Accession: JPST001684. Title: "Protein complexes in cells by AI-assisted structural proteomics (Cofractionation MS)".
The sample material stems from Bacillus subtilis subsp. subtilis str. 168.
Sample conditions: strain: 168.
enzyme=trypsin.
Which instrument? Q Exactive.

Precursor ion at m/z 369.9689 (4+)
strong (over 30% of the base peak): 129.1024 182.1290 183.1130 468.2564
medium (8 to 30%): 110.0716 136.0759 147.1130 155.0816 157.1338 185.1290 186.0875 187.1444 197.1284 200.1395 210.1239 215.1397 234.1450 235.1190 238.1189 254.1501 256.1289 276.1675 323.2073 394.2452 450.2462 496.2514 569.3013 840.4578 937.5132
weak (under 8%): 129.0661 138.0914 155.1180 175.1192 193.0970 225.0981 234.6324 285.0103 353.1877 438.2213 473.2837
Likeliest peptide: QVLAKPGTITPHSK
How sure: highly likely
Theoretical neutral mass: 1475.8460 Da
Precursor mass error: +0.3 ppm
Matched intensity: 51%
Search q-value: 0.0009
Precursor neutral mass: 1475.846 Da
Specificity: one end was not made by the enzyme
Order not fixed by the main ion series: Q1-K5, G7-I9, P11-H12
Identified fragments: 110.07 imm H | 129.10 y1-H2O | 147.11 y1 | 200.14 a2 | 210.12 b2-H2O | 234.15 y2 | 234.63 y4++ | 238.12 int PGT-H2O | 256.13 int PGT | 323.21 b3-H2O | 394.25 b4-H2O | 450.25 y4-H2O | 468.26 y4 | 569.30 y5 | 840.46 y8 | 937.51 y9